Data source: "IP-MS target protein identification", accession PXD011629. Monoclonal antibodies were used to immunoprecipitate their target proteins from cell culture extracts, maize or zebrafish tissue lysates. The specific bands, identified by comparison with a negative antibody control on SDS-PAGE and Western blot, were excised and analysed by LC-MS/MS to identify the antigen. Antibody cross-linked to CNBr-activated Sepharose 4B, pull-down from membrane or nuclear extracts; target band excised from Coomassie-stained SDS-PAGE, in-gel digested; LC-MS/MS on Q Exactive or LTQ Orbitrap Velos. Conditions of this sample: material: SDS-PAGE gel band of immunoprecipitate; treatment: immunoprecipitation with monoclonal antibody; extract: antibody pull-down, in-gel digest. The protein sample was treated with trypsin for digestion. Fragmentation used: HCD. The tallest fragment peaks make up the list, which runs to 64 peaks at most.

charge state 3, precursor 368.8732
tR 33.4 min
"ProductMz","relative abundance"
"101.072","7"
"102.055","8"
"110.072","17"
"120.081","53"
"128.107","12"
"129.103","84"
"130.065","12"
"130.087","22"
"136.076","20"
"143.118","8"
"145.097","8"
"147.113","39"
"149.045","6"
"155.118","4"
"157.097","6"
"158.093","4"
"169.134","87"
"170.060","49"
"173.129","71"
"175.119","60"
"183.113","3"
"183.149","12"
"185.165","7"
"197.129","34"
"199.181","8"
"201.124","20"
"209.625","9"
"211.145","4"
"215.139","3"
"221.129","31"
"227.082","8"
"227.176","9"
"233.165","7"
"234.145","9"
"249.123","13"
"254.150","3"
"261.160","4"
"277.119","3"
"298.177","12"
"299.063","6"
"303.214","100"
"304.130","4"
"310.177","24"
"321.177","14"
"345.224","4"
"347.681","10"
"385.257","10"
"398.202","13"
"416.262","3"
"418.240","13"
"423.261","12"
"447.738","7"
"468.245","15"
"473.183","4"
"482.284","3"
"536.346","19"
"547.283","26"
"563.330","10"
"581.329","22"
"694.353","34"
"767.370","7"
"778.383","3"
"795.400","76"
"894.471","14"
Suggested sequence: LPVTFEDKR - 99%
Calculated mass: 1103.5975 Da
Matched intensity: 37%
Protein match: Intersectin-2 (ITSN2, Q9NZM3)
Species: Homo sapiens
Order taken from the database: L1-P2
Fragment assignments: 175.119 y1 | 303.214 y2 | 418.240 y3 | 209.625 y3++ | 547.283 y4 | 694.353 y5 | 347.681 y5++ | 795.400 y6 | 398.202 y6++ | 894.471 y7 | 447.738 y7++ | 211.145 b2 | 158.093 y1-NH3 | 183.149 a2 | 298.177 int(PVT) | 102.055 immonium E | 120.081 immonium F